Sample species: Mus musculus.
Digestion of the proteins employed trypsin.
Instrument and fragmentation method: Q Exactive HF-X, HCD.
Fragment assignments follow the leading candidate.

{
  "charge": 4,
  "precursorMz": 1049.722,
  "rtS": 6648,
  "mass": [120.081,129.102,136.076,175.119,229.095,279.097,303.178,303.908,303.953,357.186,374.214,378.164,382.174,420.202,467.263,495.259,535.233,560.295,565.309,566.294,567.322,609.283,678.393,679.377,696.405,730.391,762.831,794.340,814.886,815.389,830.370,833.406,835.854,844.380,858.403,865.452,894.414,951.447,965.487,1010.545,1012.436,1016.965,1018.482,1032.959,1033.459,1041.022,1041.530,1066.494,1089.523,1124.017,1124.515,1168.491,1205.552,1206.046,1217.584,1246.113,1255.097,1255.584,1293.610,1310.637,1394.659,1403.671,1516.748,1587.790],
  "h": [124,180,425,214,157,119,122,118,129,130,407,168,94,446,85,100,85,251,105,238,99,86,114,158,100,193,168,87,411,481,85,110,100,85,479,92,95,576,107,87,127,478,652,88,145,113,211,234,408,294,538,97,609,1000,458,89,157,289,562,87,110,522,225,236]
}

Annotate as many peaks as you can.
175.119 [y1 +R] | 420.202 [y4 +GMG] | 535.233 [y5 +D] | 794.340 [y7 +C[Carbamidomethyl]V] | 1012.436 [y9 +FA] | 1293.610 [y12 +PAL] | 814.886 [y15^2 +PTH] | 858.403 [y16^2 +S] | 951.447 [y17^2 +W] | 1016.965 [y18^2 +M] | 1066.494 [y19^2 +V] | 1124.017 [y20^2 +D] | 1205.552 [y21^2 +Y] | 1255.097 [y22^2 +V] | 229.095 [b2 +NN] | 357.186 [b3 +K] | 567.322 [b5 +PL] | 730.391 [b6 +Y] | 762.831 [b13^2] | 844.380 [b14^2 +Y] | 1032.959 [b17^2 +VYD] | 835.854 [b14-NH3^2] | 279.097 [int. DY] | 378.164 [int. DYV] | 120.081 [imm F] | 136.076 [imm Y] | 815.389 [y15^2 13C] | 1033.459 [b17^2 13C] | 1124.515 [y20^2 13C] | 1206.046 [y21^2 13C]

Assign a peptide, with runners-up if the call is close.
* NNKPLYSFEDNSDYVYDVMWSPTHPALFAC[Carbamidomethyl]VDGMGR (99%)

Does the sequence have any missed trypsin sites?
No missed cleavages.

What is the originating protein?
Cytoplasmic dynein 1 intermediate chain 2 (Dync1i2, O88487), residues 487 to 522.

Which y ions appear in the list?
y1, y4, y5, y7, y9, y12, y15, y16, y17, y18, y19, y20, y21 and y22.